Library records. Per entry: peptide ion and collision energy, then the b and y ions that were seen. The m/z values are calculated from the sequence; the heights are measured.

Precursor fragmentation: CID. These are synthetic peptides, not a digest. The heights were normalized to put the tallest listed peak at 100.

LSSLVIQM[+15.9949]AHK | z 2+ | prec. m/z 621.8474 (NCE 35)
201.123 4 b2
284.172 7 y2
288.155 6 b3
355.209 12 y3
372.197 2 y6^2+
401.239 8 b4
421.731 7 y7^2+
478.273 15 y8^2+
500.308 17 b5
502.244 15 y4
521.789 57 y9^2+
548.795 5 b10^2+
565.305 29 y10^2+
613.392 39 b6
630.303 14 y5
741.451 4 b7
743.387 100 y6
842.455 55 y7
888.486 3 b8
955.539 8 y8
959.523 3 b9
1042.571 9 y9
1096.582 16 b10
1129.603 1 y10

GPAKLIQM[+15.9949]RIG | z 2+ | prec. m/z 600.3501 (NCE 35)
226.119 3 b3
345.224 3 y3
354.214 4 b4
354.724 2 b7^2+
428.241 3 b8^2+
467.298 11 b5
487.794 12 y8^2+
492.260 6 y4
506.292 14 b9^2+
523.313 3 y9^2+
562.834 15 b10^2+
571.839 100 y10^2+
580.382 8 b6
620.318 9 y5
708.440 4 b7
733.403 19 y6
846.487 18 y7
855.476 2 b8
974.582 2 y8
1045.619 2 y9

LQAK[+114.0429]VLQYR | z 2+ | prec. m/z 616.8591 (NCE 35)
242.150 29 b2
278.166 2 b4^2+
290.166 2 y4^2+
313.187 10 b3
327.700 2 b5^2+
338.182 38 y2
339.700 2 y5^2+
384.242 8 b6^2+
448.272 4 b7^2+
460.769 6 y6^2+
466.241 67 y3
496.288 41 y7^2+
529.803 11 b8^2+
555.325 28 b4
560.317 100 y8^2+
579.325 64 y4
654.393 27 b5
678.393 47 y5
767.477 30 b6
895.536 18 b7
920.531 22 y6
991.568 83 y7
1058.599 11 b8

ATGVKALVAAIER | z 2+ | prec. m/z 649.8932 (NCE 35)
230.114 2 b3
304.162 2 y2
329.182 10 b4
417.246 4 y3
441.774 1 b10^2+
457.277 5 b5
485.806 25 y9^2+
488.283 16 y4
528.314 20 b6
535.340 5 y10^2+
559.320 32 y5
562.837 1 b12^2+
563.851 21 y11^2+
614.375 9 y12^2+
641.398 86 b7
658.388 32 y6
740.466 12 b8
771.472 55 y7
811.504 8 b9
842.509 100 y8
882.541 4 b10
970.604 43 y9
995.625 3 b11
1069.673 2 y10
1124.667 4 b12
1126.694 3 y11

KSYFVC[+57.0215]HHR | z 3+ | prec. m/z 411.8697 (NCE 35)
156.593 5 y2^2+
175.119 16 y1
216.134 2 b2
225.122 7 y3^2+
305.137 12 y4^2+
312.178 19 y2
313.171 9 b5^2+
354.672 19 y5^2+
379.198 33 b3
393.186 47 b6^2+
428.206 14 y6^2+
449.237 19 y3
461.716 9 b7^2+
509.737 49 y7^2+
526.266 12 b4
530.245 33 b8^2+
553.253 100 y8^2+
609.267 14 y4
625.334 7 b5
708.336 12 y5

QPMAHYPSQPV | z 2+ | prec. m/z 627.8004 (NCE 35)
215.139 100 y2
226.119 4 b2
283.131 8 b5^2+
343.198 8 y3
357.159 4 b3
414.206 8 y7^2+
428.196 8 b4
456.705 8 b8^2+
520.735 8 b9^2+
527.282 27 y5
563.771 8 y10^2+
569.261 54 b10^2+
728.318 4 b6
827.405 8 y7
1040.462 23 b9

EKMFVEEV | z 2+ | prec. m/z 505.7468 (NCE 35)
247.129 44 y2
258.145 3 b2
376.171 100 y3
382.686 3 b6^2+
389.185 46 b3
447.207 43 b7^2+
475.240 52 y4
536.254 16 b4
622.308 24 y5
635.322 33 b5
753.349 54 y6
764.365 25 b6
893.407 35 b7

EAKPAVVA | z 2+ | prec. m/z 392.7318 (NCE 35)
189.123 64 y2
201.087 3 b2
328.211 5 y7^2+
329.182 15 b3
348.208 100 b7^2+
456.282 3 y5
584.377 2 y6
596.340 28 b6
655.414 3 y7
695.409 13 b7

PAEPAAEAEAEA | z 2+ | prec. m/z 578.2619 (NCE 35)
169.097 5 b2
219.098 11 y2
290.135 11 y3
298.140 24 b3
395.193 5 b4
419.177 21 y4
466.230 24 b5
490.214 82 y5
537.267 74 b6
619.257 45 y6
666.309 100 b7
690.294 16 y7
737.346 26 b8
761.331 5 y8
858.384 29 y9
866.389 24 b9
937.426 29 b10
1066.469 5 b11